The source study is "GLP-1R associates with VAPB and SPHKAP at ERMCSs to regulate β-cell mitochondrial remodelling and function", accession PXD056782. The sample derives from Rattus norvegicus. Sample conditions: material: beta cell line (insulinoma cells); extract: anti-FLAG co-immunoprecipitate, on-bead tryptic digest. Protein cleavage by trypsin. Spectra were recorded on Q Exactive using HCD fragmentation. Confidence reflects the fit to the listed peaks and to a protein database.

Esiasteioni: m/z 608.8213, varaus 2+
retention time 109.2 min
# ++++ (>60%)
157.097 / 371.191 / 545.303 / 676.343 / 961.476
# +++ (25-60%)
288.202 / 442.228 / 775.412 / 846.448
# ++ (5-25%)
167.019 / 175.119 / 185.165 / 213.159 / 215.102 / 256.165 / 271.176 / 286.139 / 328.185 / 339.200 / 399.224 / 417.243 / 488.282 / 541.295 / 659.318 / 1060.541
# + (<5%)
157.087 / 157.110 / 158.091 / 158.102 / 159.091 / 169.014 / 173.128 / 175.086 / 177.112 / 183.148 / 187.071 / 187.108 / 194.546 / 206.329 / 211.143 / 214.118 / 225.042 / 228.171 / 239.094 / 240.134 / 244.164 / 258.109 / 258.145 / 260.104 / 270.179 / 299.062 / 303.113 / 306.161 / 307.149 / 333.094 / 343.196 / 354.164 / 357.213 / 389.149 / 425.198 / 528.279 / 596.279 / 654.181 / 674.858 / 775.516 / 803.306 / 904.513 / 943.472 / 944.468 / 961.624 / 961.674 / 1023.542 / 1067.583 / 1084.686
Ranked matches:
1) [Carbamyl]-LVDAVMGAEIR [probable, 90%]
Modifications: carbamylation on the N-terminus; Theoretical neutral mass: 1215.6282 Da; Precursor error: -0.1 ppm; Bond coverage: 10 of 10; Observed mass: 1215.628 Da; Stretches of unproven order: none
Explained peaks:
157.097: b_1
158.091: y_1-NH3
158.102: b_1 iso1
175.119: y_1
187.071: internal-DA
187.108: internal-VD-CO
215.102: internal-VD
228.171: a_2
256.165: b_2
258.109: internal-GAE
260.104: internal-MGA
271.176: y_2-NH3
286.139: internal-VDA
288.202: y_2
343.196: a_3
371.191: b_3
389.149: internal-MGAE
417.243: y_3
442.228: b_4
488.282: y_4
528.279: y_5-NH3
541.295: b_5
545.303: y_5
659.318: y_6-NH3
676.343: y_6
775.412: y_7
846.448: y_8
943.472: y_9-H2O
944.468: y_9-H2O iso1
961.476: y_9
1060.541: y_10